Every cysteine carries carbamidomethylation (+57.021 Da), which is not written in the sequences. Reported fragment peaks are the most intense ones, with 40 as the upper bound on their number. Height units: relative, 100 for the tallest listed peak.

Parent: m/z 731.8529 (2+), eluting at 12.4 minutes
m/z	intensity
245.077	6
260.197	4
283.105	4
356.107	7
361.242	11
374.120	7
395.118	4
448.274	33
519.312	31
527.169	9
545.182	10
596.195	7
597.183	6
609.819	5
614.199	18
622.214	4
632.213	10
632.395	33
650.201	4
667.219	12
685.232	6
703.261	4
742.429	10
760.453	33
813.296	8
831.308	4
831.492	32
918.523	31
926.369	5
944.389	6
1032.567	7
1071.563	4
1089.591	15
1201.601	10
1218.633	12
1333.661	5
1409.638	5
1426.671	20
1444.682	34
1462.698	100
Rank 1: EDEGNSAQLASTLK (99%)
Modified residues: none
Formula: C59H99N17O26
Calculated monoisotopic mass: 1461.6947 Da
Precursor error: -2.4 ppm
Explained intensity: 81%
Bond coverage: 12 of 13
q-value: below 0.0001
Species: Akkermansia muciniphila
Observed mass: 1461.691 Da
Order not fixed by the main ion series: L13-K14
Peak assignments:
- 245.077: b2+
- 260.197: y2+
- 356.107: b3-H2O+
- 361.242: y3+
- 374.120: b3+
- 448.274: y4+
- 519.312: y5+
- 527.169: b5-H2O+
- 545.182: b5+
- 609.819: y12++
- 614.199: b6-H2O+
- 632.213: b6+
- 632.395: y6+
- 685.232: b7-H2O+
- 703.261: b7+
- 760.453: y7+
- 813.296: b8-H2O+
- 831.308: b8+
- 831.492: y8+
- 918.523: y9+
- 926.369: b9-H2O+
- 944.389: b9+
- 1032.567: y10+
- 1071.563: y11-H2O+
- 1089.591: y11+
- 1201.601: y12-NH3+
- 1218.633: y12+
- 1333.661: y13+
- 1462.698: p+

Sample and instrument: The sample analysed here came from Akkermansia muciniphila ATCC BAA-835. Sample conditions: strain: ATCC BAA-835; treatment: monoculture; medium: BHI base medium; material: cell pellet; time: 24 h. Digestion: trypsin. Instrument | timsTOF Pro.